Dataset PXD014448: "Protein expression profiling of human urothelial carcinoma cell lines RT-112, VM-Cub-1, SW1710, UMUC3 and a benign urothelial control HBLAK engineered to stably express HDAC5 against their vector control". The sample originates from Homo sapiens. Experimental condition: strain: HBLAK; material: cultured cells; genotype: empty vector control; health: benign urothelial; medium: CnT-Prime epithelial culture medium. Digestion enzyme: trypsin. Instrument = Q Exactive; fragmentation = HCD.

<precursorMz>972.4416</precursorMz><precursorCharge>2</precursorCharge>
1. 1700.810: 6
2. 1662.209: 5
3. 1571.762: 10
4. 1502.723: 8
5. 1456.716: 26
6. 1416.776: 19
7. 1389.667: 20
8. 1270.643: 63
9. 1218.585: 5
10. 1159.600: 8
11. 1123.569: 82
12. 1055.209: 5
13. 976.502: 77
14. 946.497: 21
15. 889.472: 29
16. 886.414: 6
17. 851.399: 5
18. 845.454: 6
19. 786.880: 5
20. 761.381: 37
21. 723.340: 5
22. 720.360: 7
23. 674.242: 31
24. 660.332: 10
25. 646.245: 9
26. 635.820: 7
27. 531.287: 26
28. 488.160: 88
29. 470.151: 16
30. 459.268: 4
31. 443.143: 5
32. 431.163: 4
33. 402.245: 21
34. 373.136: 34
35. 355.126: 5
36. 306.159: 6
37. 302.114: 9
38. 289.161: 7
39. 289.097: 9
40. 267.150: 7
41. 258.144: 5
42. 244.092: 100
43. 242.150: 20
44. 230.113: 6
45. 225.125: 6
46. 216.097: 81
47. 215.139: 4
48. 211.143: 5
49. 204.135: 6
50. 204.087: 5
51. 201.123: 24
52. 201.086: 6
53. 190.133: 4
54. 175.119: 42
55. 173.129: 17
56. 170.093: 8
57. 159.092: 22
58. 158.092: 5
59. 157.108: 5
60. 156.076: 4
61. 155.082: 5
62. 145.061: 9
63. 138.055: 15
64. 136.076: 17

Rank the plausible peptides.
(+57.02)-DAEDWFFSKTEELNR (prob. 0.90)

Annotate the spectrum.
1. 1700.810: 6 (y13)
2. 1662.209: 5 (?)
3. 1571.762: 10 (y12)
4. 1502.723: 8 (?)
5. 1456.716: 26 (y11)
6. 1416.776: 19 (?)
7. 1389.667: 20 (?)
8. 1270.643: 63 (y10)
9. 1218.585: 5 (?)
10. 1159.600: 8 (?)
11. 1123.569: 82 (y9)
12. 1055.209: 5 (?)
13. 976.502: 77 (y8)
14. 946.497: 21 (?)
15. 889.472: 29 (y7)
16. 886.414: 6 (y14^2+)
17. 851.399: 5 (?)
18. 845.454: 6 (?)
19. 786.880: 5 (?)
20. 761.381: 37 (y6)
21. 723.340: 5 (?)
22. 720.360: 7 (y11-NH3^2+)
23. 674.242: 31 (b5)
24. 660.332: 10 (y5)
25. 646.245: 9 (a5)
26. 635.820: 7 (y10^2+)
27. 531.287: 26 (y4)
28. 488.160: 88 (b4)
29. 470.151: 16 (b4-H2O)
30. 459.268: 4 (?)
31. 443.143: 5 (?)
32. 431.163: 4 (?)
33. 402.245: 21 (y3)
34. 373.136: 34 (b3)
35. 355.126: 5 (b3-H2O)
36. 306.159: 6 (?)
37. 302.114: 9 (internal DW)
38. 289.161: 7 (y2)
39. 289.097: 9 (?)
40. 267.150: 7 (?)
41. 258.144: 5 (?)
42. 244.092: 100 (b2)
43. 242.150: 20 (?)
44. 230.113: 6 (?)
45. 225.125: 6 (?)
46. 216.097: 81 (a2)
47. 215.139: 4 (?)
48. 211.143: 5 (?)
49. 204.135: 6 (?)
50. 204.087: 5 (?)
51. 201.123: 24 (?)
52. 201.086: 6 (internal AE)
53. 190.133: 4 (?)
54. 175.119: 42 (y1)
55. 173.129: 17 (?)
56. 170.093: 8 (?)
57. 159.092: 22 (imm(W))
58. 158.092: 5 (y1-NH3)
59. 157.108: 5 (y1-H2O)
60. 156.076: 4 (?)
61. 155.082: 5 (?)
62. 145.061: 9 (a1)
63. 138.055: 15 (?)
64. 136.076: 17 (?)

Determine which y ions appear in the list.
y1, y2, y3, y4, y5, y6, y7, y8, y9, y10, y11, y12, y13 and y14.

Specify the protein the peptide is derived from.
Keratin, type I cytoskeletal 17 (KRT17, Q04695), residues 270 to 284.

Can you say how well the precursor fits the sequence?
Error in ppm: -0.6 (calculated m/z 972.4421).

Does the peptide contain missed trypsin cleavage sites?
Cleavage was missed after K9, for a total of 1.